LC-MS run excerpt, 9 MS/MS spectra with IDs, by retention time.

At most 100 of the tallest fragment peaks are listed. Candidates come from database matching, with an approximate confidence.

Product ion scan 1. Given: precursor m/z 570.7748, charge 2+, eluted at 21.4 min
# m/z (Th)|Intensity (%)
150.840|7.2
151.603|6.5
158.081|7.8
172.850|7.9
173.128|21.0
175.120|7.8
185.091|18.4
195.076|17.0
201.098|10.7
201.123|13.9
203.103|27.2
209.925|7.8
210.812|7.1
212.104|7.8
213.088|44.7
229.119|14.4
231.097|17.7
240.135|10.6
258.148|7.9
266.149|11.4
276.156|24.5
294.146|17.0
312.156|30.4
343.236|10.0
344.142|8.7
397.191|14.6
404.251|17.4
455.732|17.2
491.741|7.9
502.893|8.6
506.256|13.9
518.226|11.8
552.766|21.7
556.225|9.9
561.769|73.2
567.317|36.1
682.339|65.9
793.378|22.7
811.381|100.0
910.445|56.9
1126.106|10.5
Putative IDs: {"ETVEDYKEK": 0.99}
Elemental formula: C49H77N11O20 | Calculated mass: 1139.5346 Da | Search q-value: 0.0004 | Order taken from the database: E8-K9
Explained peaks: TV-CO internal = 173.128, TV internal = 201.123, a2 = 203.103, b2-H2O = 213.088, VE internal = 229.119, b2 = 231.097, y2-H2O = 258.148, y2 = 276.156, b3-H2O = 312.156, y6-H2O++ = 397.191, y3 = 404.251, y7++ = 455.732, y8++ = 506.256, b5-H2O = 556.225, precursor-H2O++ = 561.769, y4 = 567.317, y5 = 682.339, y6-H2O = 793.378, y6 = 811.381, y7 = 910.445

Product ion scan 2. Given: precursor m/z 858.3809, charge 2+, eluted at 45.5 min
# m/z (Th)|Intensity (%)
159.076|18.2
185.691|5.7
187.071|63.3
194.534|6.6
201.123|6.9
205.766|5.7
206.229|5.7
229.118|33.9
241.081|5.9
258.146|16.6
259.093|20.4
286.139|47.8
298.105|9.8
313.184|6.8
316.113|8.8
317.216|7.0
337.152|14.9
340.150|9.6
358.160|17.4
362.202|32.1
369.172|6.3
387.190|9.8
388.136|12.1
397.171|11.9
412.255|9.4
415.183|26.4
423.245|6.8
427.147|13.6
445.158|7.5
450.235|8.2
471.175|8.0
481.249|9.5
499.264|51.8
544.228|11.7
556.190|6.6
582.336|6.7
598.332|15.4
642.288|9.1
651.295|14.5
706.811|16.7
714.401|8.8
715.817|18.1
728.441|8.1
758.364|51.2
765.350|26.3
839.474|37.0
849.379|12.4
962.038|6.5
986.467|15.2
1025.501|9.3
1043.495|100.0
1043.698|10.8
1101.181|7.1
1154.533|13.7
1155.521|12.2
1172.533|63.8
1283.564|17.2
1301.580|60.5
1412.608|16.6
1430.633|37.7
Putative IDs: {"GEVEEEGEVC(cam)VHSQK": 0.99}
Elemental formula: C69H110N20O29S | Calculated mass: 1714.7468 Da | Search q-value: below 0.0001 | Order taken from the database: G1-E2, E8-V9, S13-K15
Explained peaks: a2 = 159.076, b2 = 187.071, EV-CO internal = 201.123, EV internal = 229.118, EE-H2O internal = 241.081, a3 = 258.146, EE internal = 259.093, b3 = 286.139, EEG-H2O internal = 298.105, EEG internal = 316.113, EVE-H2O internal = 340.150, EVE internal = 358.160, y3 = 362.202, a4 = 387.190, EEE internal = 388.136, b4-H2O = 397.171, b4 = 415.183, EEEG internal = 445.158, y4-H2O = 481.249, y4 = 499.264, b5 = 544.228, y5 = 598.332, y11-H2O++ = 642.288, y11++ = 651.295, y12-H2O++ = 706.811, y12++ = 715.817, y6 = 758.364, y13++ = 765.350, precursor-H2O++ = 849.379, y8 = 986.467, y9 = 1043.495, y10-H2O = 1154.533, y10-NH3 = 1155.521, y10 = 1172.533, y11-H2O = 1283.564, y11 = 1301.580, y12-H2O = 1412.608, y12 = 1430.633

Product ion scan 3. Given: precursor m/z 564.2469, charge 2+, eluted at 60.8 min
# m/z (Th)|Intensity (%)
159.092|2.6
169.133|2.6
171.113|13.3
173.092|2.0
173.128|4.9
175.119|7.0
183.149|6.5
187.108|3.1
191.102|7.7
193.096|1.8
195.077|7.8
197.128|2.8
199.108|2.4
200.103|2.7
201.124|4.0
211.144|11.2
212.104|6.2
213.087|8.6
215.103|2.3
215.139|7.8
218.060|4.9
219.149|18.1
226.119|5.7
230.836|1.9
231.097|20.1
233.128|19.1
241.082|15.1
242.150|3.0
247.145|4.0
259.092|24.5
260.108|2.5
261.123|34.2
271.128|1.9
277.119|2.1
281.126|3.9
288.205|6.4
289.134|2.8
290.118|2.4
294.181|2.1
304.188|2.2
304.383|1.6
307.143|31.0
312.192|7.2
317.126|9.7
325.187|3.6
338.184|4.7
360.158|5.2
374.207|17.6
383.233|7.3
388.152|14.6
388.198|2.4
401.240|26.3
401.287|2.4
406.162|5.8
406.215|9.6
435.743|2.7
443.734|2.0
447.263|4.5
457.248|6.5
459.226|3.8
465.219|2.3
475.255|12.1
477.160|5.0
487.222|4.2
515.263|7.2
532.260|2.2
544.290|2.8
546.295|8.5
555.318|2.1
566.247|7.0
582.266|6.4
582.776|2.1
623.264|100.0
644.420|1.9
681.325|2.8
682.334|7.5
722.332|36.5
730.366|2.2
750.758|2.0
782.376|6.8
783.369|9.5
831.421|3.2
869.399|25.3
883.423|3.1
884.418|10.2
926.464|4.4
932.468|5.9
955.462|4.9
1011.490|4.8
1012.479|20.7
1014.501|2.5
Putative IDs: {"EEFVGC(cam)VC(cam)K": 0.99}
Elemental formula: C47H74N12O16S2 | Calculated mass: 1126.4787 Da | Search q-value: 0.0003 | Order taken from the database: C8-K9
Explained peaks: a2 = 231.097, b2-H2O = 241.082, b2 = 259.092, y2-H2O = 289.134, y2-NH3 = 290.118, y2 = 307.143, VGC(cam) internal = 317.126, b3-H2O = 388.152, y3-H2O = 388.198, b3 = 406.162, y3 = 406.215, GC(cam)VC(cam) internal = 477.160, b4-H2O = 487.222, y4 = 566.247, y5 = 623.264, y6 = 722.332, y7 = 869.399

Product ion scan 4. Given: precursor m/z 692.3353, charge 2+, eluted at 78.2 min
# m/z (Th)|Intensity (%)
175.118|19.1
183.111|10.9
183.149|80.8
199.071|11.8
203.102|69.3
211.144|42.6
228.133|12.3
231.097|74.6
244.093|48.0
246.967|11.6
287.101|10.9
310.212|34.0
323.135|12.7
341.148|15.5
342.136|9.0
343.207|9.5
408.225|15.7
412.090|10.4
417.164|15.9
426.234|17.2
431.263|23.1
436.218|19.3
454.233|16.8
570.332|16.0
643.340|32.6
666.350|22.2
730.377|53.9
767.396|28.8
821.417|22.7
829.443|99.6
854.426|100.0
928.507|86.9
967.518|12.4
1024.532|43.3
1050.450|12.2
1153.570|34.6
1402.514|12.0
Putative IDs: {"TEEGISTYDQLK": 0.99}
Elemental formula: C59H94N14O24 | Calculated mass: 1382.6565 Da | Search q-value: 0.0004 | Order taken from the database: T1-E2, Y8-K12
Explained peaks: a2 = 203.102, b2 = 231.097, b3-H2O = 342.136, b4 = 417.164, y5 = 666.350, y6 = 767.396, y7 = 854.426, y8 = 967.518, y9 = 1024.532, y10 = 1153.570

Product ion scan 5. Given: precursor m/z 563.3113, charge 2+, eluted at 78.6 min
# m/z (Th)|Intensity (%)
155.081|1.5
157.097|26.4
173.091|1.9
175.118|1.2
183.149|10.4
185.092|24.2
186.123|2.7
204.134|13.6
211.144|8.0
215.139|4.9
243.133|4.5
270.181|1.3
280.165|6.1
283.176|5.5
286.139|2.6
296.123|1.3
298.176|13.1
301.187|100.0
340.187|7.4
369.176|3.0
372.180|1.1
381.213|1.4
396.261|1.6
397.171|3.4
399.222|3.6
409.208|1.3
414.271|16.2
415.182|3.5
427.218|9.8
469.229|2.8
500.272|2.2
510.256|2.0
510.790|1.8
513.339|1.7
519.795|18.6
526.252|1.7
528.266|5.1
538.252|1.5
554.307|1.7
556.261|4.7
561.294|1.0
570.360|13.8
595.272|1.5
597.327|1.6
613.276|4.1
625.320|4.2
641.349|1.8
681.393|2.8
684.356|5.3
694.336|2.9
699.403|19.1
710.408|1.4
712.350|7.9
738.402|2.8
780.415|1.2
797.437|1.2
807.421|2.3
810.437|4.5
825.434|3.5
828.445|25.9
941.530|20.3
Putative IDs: {"SPLEEGVLPGK": 0.99}
Elemental formula: C50H84N12O17 | Calculated mass: 1124.6077 Da | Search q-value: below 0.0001 | Order taken from the database: G10-K11
Explained peaks: PG internal = 155.081, a2 = 157.097, PL-CO internal = 183.149, b2 = 185.092, y2-H2O = 186.123, y2 = 204.134, PL internal = 211.144, LE-CO internal = 215.139, LE internal = 243.133, a3 = 270.181, b3-H2O = 280.165, y3-H2O = 283.176, EGV internal = 286.139, b3 = 298.176, y3 = 301.187, PLE internal = 340.187, y4-H2O = 396.261, a4 = 399.222, b4-H2O = 409.208, y4 = 414.271, EEGV internal = 415.182, b4 = 427.218, PLEE internal = 469.229, y10-H2O++ = 510.790, y5 = 513.339, y10++ = 519.795, PLEEG internal = 526.252, a5 = 528.266, b5-H2O = 538.252, precursor-H2O++ = 554.307, b5 = 556.261, y6 = 570.360, b6-H2O = 595.272, b6 = 613.276, PLEEGV internal = 625.320, y7-H2O = 681.393, a7 = 684.356, b7-H2O = 694.336, y7 = 699.403, b7 = 712.350, a8 = 797.437, b8-H2O = 807.421, y8-H2O = 810.437, b8 = 825.434, y8 = 828.445, y9 = 941.530

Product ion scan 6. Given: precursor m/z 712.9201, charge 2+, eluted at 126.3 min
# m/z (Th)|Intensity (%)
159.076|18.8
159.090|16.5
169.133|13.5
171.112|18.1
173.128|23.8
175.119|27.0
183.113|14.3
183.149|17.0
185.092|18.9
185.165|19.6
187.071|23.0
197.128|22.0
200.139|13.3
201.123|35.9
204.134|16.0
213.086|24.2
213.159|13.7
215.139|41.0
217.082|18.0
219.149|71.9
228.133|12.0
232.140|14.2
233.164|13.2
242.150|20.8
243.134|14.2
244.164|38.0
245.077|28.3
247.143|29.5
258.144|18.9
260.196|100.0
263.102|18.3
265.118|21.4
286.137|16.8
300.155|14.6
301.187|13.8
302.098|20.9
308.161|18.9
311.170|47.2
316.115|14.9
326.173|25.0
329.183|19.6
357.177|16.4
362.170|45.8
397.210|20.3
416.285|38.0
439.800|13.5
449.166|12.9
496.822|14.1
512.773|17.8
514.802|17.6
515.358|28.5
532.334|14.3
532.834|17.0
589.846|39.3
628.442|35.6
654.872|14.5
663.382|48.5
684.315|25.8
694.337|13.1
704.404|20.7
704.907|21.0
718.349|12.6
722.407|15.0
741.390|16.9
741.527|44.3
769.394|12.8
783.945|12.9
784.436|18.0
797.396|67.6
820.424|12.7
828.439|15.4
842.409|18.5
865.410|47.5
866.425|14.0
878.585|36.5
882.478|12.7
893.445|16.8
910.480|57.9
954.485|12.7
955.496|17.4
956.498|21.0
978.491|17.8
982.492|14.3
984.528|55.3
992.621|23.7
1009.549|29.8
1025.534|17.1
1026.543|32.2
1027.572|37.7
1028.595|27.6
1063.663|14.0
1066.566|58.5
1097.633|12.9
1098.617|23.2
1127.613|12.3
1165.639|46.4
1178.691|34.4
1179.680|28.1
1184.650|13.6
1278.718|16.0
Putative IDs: {"VFDANHLIVGVLK": 0.99}
Elemental formula: C67H109N17O17 | Calculated mass: 1423.8187 Da | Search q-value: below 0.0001 | Order taken from the database: none
Explained peaks: DA-CO internal = 159.076, IV-CO internal = 185.165, DA internal = 187.071, IV internal = 213.159, a2 = 219.149, b2 = 247.143, y2 = 260.196, FD internal = 263.102, b3 = 362.170, y4 = 416.285, y8++ = 439.800, y9++ = 496.822, y5 = 515.358, y10++ = 532.334, y10++ isotope = 532.834, y11++ = 589.846, y6 = 628.442, y12-NH3++ = 654.872, y12++ = 663.382, b6 = 684.315, precursor-NH3++ = 704.404, precursor-NH3++ isotope = 704.907, y7 = 741.527, b7 = 797.396, y8 = 878.585, b8-NH3 = 893.445, b8 = 910.480, y9 = 992.621, b9 = 1009.549, y10 = 1063.663, b10 = 1066.566, b11 = 1165.639, y11 = 1178.691, b12 = 1278.718

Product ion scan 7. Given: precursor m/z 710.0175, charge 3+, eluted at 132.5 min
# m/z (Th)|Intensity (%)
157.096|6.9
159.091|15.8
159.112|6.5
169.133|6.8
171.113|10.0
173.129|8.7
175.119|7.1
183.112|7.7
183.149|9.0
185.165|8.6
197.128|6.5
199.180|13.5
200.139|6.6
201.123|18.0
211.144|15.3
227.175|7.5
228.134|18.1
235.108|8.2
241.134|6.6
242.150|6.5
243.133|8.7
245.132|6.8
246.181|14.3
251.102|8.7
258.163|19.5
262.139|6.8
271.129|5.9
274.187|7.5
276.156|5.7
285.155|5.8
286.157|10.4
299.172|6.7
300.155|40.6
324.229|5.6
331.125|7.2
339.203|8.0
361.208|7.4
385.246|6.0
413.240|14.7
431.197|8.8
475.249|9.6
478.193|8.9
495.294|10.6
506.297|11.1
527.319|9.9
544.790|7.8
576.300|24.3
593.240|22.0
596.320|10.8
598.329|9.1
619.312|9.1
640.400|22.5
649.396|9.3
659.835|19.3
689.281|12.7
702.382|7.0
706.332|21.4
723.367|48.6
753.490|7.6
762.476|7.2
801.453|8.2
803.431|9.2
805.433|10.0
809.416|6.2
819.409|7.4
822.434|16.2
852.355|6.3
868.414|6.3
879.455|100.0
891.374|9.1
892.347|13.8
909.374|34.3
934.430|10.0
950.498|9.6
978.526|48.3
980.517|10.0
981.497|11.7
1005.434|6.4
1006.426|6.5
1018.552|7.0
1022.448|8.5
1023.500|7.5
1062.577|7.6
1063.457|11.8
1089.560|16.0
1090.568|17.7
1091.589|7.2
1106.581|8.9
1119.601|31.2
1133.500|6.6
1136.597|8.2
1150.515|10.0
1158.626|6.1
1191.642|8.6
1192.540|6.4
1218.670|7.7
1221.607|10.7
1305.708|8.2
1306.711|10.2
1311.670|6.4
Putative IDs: {"WVNSSDYGLQVGVFTNDVK": 0.99}
Elemental formula: C96H142N24O31 | Calculated mass: 2127.0273 Da | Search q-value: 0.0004 | Order taken from the database: W1-V2, N3-D6, V18-K19
Explained peaks: Imm-W = 159.091, y2 = 246.181, a2 = 258.163, QVG internal = 285.155, b2 = 286.157, GLQ internal = 299.172, TND internal = 331.125, y3 = 361.208, y4 = 475.249, FTND internal = 478.193, y10-H2O++ = 544.790, y5 = 576.300, b6 = 689.281, y6-NH3 = 706.332, y6 = 723.367, y7 = 822.434, b7 = 852.355, y8 = 879.455, b8-NH3 = 892.347, b8 = 909.374, y9 = 978.526, b9-NH3 = 1005.434, b9 = 1022.448, y10-NH3 = 1089.560, y10-NH3 isotope = 1090.568, y10 = 1106.581, b10-NH3 = 1133.500, b10 = 1150.515
Likely interfering peptide: ISVGDNAIFLLEK (2+, m/z 709.90): b2 = 201.123, y2 = 276.156, y6 = 762.476, y9 = 1062.577, y10 = 1119.601, y11 = 1218.670, y12 = 1305.708

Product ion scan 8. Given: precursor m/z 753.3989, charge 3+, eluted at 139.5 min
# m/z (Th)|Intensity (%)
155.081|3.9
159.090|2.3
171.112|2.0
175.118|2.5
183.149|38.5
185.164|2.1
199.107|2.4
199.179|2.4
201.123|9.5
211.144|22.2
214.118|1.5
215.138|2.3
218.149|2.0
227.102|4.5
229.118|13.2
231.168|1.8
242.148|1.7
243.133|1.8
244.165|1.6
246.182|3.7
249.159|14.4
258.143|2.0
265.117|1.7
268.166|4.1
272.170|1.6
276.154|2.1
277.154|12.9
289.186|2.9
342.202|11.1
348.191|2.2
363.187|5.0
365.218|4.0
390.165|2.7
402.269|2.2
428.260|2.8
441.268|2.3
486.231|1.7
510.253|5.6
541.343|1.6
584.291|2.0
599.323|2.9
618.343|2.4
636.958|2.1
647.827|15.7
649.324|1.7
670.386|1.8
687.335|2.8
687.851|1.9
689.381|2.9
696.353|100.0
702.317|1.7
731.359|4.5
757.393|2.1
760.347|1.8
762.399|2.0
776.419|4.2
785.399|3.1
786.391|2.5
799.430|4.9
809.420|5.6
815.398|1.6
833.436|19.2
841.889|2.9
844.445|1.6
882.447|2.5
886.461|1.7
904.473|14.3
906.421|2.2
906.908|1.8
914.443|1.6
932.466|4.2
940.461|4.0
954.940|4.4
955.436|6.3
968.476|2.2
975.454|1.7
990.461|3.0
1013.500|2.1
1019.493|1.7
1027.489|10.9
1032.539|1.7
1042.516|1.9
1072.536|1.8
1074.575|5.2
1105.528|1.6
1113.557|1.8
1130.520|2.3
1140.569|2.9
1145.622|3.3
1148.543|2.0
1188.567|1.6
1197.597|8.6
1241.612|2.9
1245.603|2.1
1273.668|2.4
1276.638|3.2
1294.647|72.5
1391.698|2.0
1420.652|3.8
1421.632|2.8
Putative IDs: {"DLIVGMQDLGAAGLAGSASEIAAK": 0.90}
Elemental formula: C96H164N26O34S | Calculated mass: 2257.1624 Da | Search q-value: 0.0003 | Order taken from the database: D1-L2, G5-Q7, D8-L9, S19-E20, A23-K24
Explained peaks: a2 = 201.123, y2 = 218.149, b2 = 229.118, y3 = 289.186, b3 = 342.202, y4 = 402.269, b4 = 441.268, y6 = 618.343, y7 = 689.381, b7 = 757.393, y8 = 776.419, y9 = 833.436, y10-H2O = 886.461, y10 = 904.473, b9-NH3 = 968.476, b10 = 1042.516, y12 = 1074.575, b11 = 1113.557, y13 = 1145.622, b13 = 1241.612, y15 = 1273.668

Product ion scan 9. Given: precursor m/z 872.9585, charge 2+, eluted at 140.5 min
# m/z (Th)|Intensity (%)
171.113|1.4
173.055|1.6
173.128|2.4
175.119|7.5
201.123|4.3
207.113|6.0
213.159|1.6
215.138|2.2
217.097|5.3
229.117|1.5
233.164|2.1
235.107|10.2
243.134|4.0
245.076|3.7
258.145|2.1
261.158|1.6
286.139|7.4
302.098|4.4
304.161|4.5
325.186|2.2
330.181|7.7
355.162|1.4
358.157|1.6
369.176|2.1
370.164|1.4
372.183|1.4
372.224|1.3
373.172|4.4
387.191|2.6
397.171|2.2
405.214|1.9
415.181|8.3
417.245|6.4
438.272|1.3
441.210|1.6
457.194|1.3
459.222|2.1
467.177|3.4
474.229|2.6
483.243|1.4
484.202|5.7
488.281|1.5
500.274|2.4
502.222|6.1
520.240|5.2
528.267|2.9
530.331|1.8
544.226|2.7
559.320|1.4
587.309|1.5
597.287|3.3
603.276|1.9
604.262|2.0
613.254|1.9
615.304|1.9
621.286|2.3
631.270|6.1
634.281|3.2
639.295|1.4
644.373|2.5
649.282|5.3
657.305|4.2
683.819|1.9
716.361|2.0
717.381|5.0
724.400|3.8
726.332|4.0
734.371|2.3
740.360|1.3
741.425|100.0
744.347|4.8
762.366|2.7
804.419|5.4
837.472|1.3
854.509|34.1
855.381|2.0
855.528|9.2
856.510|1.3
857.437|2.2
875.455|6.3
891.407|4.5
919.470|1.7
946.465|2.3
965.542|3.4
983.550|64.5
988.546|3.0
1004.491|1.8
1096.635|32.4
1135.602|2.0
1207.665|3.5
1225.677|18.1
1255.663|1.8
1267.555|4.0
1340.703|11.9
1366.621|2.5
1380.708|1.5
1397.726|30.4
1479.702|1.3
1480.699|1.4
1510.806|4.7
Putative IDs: {"FSLGDEIEIPNLIER": 0.99}
Elemental formula: C78H125N19O26 | Calculated mass: 1743.9043 Da | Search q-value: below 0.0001 | Order taken from the database: F1-S2
Explained peaks: GD internal = 173.055, SL-CO internal = 173.128, y1 = 175.119, SL internal = 201.123, a2 = 207.113, EI-CO internal = 215.138, b2-H2O = 217.097, b2 = 235.107, EI internal = 243.134, DE internal = 245.076, SLG internal = 258.145, LGD internal = 286.139, GDE internal = 302.098, y2 = 304.161, IPN internal = 325.186, b3-H2O = 330.181, SLGD internal = 373.172, b4 = 405.214, LGDE internal = 415.181, y3 = 417.245, IPNL internal = 438.272, b5 = 520.240, y4 = 530.331, a6 = 621.286, b6-H2O = 631.270, y5 = 644.373, b6 = 649.282, y6-NH3 = 724.400, a7 = 734.371, y6 = 741.425, b7 = 762.366, y7 = 854.509, b8 = 891.407, y8-H2O = 965.542, y8 = 983.550, b9 = 1004.491, y9 = 1096.635, y10-H2O = 1207.665, y10 = 1225.677, y11 = 1340.703, y12-NH3 = 1380.708, y12 = 1397.726, y13 = 1510.806
Likely interfering peptide: GLVEHFGDPEGEVLFIASGTAAAQAK (3+, m/z 872.11): b2 = 171.113, y5 = 488.281, y6 = 559.320, y9 = 804.419, y10 = 875.455, y11 = 988.546, y12 = 1135.602, b12 = 1267.555, b13 = 1366.621, b14 = 1479.702

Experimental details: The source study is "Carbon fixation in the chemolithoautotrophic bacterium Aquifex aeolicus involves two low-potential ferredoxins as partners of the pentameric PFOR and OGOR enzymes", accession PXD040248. Material from Aquifex aeolicus was analysed. Experimental condition: strain: VF5; material: cells; medium: SME mineral medium with thiosulfate under H2/CO2; time: late exponential phase; extract: total protein extract (5% SDS), S-Trap digestion. The proteins underwent trypsin digestion. The measurements used Q Exactive as the mass spectrometer and HCD for fragmentation.